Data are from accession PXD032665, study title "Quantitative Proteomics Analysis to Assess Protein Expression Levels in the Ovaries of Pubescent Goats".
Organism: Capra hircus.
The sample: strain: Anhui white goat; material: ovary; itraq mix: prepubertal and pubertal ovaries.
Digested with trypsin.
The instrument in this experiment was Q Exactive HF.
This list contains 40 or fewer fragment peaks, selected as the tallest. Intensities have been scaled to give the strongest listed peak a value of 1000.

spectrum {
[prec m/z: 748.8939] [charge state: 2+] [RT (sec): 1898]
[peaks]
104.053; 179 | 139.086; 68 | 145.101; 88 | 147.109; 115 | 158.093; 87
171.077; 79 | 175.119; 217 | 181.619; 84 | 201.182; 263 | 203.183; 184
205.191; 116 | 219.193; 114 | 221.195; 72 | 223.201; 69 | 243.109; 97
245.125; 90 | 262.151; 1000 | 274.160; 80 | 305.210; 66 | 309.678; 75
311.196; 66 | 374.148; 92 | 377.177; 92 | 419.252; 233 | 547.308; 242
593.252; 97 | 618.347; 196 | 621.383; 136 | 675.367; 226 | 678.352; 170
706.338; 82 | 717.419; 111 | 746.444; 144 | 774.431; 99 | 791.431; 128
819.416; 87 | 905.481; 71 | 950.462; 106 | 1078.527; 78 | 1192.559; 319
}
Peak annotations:
175.119: y1
262.151: y2
377.177: y3
593.252: y5
706.338: y6
819.416: y7
950.462: y8
1078.527: y9
419.252: b1
547.308: b2
678.352: b3
791.431: b4
158.093: y1-NH3
245.125: y2-NH3
104.053: immonium M
305.210: cleaved tag
Interpretation: (itraq8)-NQMLISEDSR
Est. probability: 90%
Other candidates: none
Modifications: an iTRAQ 8-plex tag on the N-terminus
Formula: C54[13C]7H105N18[15N]O22S
Calculated mass: 1495.7607 Da
Share of listed intensity explained: 50%
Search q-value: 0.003
Order taken from the database: S6-E7